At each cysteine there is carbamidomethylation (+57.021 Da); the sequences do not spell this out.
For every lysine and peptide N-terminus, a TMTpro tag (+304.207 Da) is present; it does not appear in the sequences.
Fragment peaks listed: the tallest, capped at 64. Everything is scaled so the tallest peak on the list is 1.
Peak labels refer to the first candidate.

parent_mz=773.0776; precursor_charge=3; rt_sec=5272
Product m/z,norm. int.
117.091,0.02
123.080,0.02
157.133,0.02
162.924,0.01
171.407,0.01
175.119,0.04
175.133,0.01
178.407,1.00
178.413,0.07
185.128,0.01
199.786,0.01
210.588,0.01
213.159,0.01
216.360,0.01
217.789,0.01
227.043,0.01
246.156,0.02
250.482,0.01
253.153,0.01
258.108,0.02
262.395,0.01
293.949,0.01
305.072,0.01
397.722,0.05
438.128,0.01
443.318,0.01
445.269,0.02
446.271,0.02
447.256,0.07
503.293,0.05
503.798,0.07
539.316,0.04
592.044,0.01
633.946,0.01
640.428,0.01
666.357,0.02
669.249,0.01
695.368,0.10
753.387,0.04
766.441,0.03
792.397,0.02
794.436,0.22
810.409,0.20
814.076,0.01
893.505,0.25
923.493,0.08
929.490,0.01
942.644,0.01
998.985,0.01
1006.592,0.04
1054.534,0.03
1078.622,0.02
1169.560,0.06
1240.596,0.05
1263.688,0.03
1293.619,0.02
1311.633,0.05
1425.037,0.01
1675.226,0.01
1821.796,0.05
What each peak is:
m/z 157.133: IA-CO internal
m/z 175.119: y1
m/z 185.128: IA internal
m/z 213.159: VI internal
m/z 246.156: y2
m/z 258.108: AAD internal
m/z 446.271: y4
m/z 503.293: y5
m/z 666.357: y6
m/z 695.368: b4
m/z 753.387: y7
m/z 766.441: a5
m/z 792.397: y8-H2O
m/z 794.436: b5
m/z 810.409: y8
m/z 893.505: b6
m/z 923.493: y9
m/z 1006.592: b7
m/z 1054.534: y10
m/z 1169.560: y11
m/z 1240.596: y12
m/z 1263.688: b10
m/z 1293.619: y13-H2O
m/z 1311.633: y13
Match: FEGGVVIAADMLGSYGSLAR
Match confidence: 99%
Molecular formula: C97[13C]7H166N24[15N]2O31S
Precursor mass error: +0.0 ppm
Bond coverage: 15 of 19
Protein's organism: Homo sapiens
Neutral mass: 2316.211 Da
Stretches of unproven order: F1-G4, S17-L18

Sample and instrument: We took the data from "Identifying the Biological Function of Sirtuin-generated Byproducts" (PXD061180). Taxonomy: Homo sapiens. Sample conditions: strain: HCT116; material: cell lysate; extract: soluble fraction after 48-58 °C heat gradient; multiplexed treatments: water control, O-acetyl-ADP-ribose, ADP-ribose, nicotinamide, NAD, AMP (1 mM each). Digested with trypsin. Instrument: Orbitrap Fusion Lumos; fragmentation: HCD.